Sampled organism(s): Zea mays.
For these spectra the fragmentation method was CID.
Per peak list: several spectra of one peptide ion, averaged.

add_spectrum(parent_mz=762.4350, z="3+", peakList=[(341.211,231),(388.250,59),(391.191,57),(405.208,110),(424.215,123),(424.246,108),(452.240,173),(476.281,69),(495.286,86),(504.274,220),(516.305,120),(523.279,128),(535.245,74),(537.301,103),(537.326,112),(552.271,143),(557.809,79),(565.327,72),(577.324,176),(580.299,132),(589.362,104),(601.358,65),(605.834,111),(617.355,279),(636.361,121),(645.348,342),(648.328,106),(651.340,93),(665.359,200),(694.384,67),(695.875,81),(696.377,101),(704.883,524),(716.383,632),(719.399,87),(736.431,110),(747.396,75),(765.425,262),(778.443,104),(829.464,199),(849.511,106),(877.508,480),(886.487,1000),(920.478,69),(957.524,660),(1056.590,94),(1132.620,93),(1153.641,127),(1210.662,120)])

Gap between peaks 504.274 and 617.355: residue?
Gap: 113.081 | Match: leucine or isoleucine (L/I) | Residue mass: 113.084

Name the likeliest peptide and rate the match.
{"LVQYLFLPTGPVAGLAEQQLK": "99%"}

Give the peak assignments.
{"341.211": "b3", "388.250": "y3", "391.191": "int(VQY)", "405.208": "int(QYL)", "424.215": "int(YLF)", "452.240": "int(PTGPV)", "476.281": "a4", "504.274": "b4", "516.305": "y4", "523.279": "int(PTGPVA)", "537.301": "int(YLFL)", "552.271": "int(QYLF)", "577.324": "y11++", "589.362": "a5", "605.834": "y12++", "617.355": "b5", "645.348": "y5", "695.875": "y14-H2O++", "696.377": "y14-H2O++ 13C", "704.883": "y14++", "716.383": "y6", "747.396": "b6-NH3", "829.464": "y7", "849.511": "a7", "877.508": "b7", "886.487": "y8", "957.524": "y9", "1056.590": "y10", "1132.620": "b10", "1153.641": "y11", "1210.662": "y12"}

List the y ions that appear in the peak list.
y3, y4, y5, y6, y7, y8, y9, y10, y11, y12 and y14.

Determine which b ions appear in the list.
b3, b4, b5, b7 and b10.

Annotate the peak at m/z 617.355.
The annotation at m/z 617.355 is b5, which stands for the first 5 residues (LVQYL), charge 1+.

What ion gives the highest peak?
The peak at m/z 886.487 comes from y8, that is, the last 8 residues (GLAEQQLK), charge 1+.